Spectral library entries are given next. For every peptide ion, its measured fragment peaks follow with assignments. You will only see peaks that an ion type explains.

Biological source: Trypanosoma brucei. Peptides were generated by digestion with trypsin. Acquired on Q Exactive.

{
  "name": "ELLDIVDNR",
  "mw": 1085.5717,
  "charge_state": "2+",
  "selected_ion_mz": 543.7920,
  "mass_to_charge": [84.044, 86.097, 102.055, 215.139, 243.134, 289.158, 503.252, 616.333],
  "int": [49, 999, 93, 208, 64, 306, 71, 66],
  "annotation": ["Imm-E-H2O", "Imm-L/I", "a1", "a2", "b2", "y2", "y4", "y5"]
}
How sure: 0.98

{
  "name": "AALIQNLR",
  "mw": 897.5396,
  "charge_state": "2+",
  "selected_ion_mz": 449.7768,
  "mass_to_charge": [84.045, 86.097, 101.071, 115.087, 143.081, 158.092, 175.119, 256.167, 385.221, 402.246, 512.291, 513.283, 530.305, 643.387, 756.466],
  "int": [30, 999, 24, 172, 136, 23, 122, 78, 23, 55, 24, 25, 208, 138, 62],
  "annotation": ["Imm-Q-NH3", "Imm-L/I", "Imm-Q", "a2", "b2", "y1-NH3", "y1", "b3", "y3-NH3", "y3", "y4-H2O", "y4-NH3", "y4", "y5", "y6"]
}
How sure: 0.98

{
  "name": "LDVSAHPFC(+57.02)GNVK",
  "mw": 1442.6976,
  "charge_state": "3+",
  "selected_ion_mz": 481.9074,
  "mass_to_charge": [110.072, 120.081, 129.102, 130.086, 147.112, 201.123, 211.108, 229.118, 246.183, 278.126, 296.133, 332.102, 417.242, 576.220, 577.280, 724.336, 821.405],
  "int": [990, 409, 999, 274, 320, 324, 76, 190, 66, 123, 109, 77, 84, 121, 128, 79, 472],
  "annotation": ["Imm-H", "Imm-F", "y1-H2O", "y1-NH3", "y1", "a2", "b2-H2O", "b2", "y2", "internal-SAH-H2O", "internal-SAH", "internal-C(+57.02)GN", "y4", "internal-PFC(+57.02)GN", "y5", "y6", "y7"]
}
How sure: 0.99

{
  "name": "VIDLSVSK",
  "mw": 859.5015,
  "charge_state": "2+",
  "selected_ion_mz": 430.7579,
  "mass_to_charge": [60.045, 72.081, 84.081, 86.097, 88.040, 101.108, 129.103, 130.086, 147.112, 159.113, 173.128, 185.166, 187.109, 201.123, 213.160, 216.134, 229.119, 234.144, 274.139, 298.140, 316.152, 328.188, 333.211, 420.243, 533.330, 648.355, 761.443],
  "int": [38, 776, 128, 999, 101, 11, 130, 83, 143, 23, 35, 472, 44, 71, 60, 43, 99, 157, 10, 128, 66, 11, 48, 52, 45, 101, 14],
  "annotation": ["Imm-S", "Imm-V", "Imm-K-NH3", "Imm-L/I", "Imm-D", "Imm-K", "y1-H2O", "y1-NH3", "y1", "internal-SV-CO", "internal-LS-CO", "a2", "internal-SV", "internal-LS", "b2", "y2-H2O", "internal-ID", "y2", "internal-SVS", "internal-DLS-H2O", "internal-DLS", "b3", "y3", "y4", "y5", "y6", "y7"]
}
How sure: 0.99

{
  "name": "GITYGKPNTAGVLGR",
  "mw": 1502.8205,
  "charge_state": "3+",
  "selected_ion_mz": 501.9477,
  "mass_to_charge": [136.076, 143.119, 158.092, 171.112, 175.119, 186.125, 212.104, 215.115, 232.141, 254.149, 272.161, 313.150, 328.199, 345.227, 433.745, 442.751, 572.354, 673.403, 787.445, 867.460, 884.503, 1069.617],
  "int": [245, 999, 70, 275, 213, 395, 78, 22, 51, 63, 42, 47, 48, 69, 37, 76, 97, 70, 76, 57, 627, 42],
  "annotation": ["Imm-Y", "a2", "y1-NH3", "b2", "y1", "internal-GK", "internal-PN", "y2-NH3", "y2", "b3-H2O", "b3", "internal-PNT", "y3-NH3", "y3", "y9-H2O 2+", "y9 2+", "y6", "y7", "y8", "y9-NH3", "y9", "y11"]
}
How sure: 0.99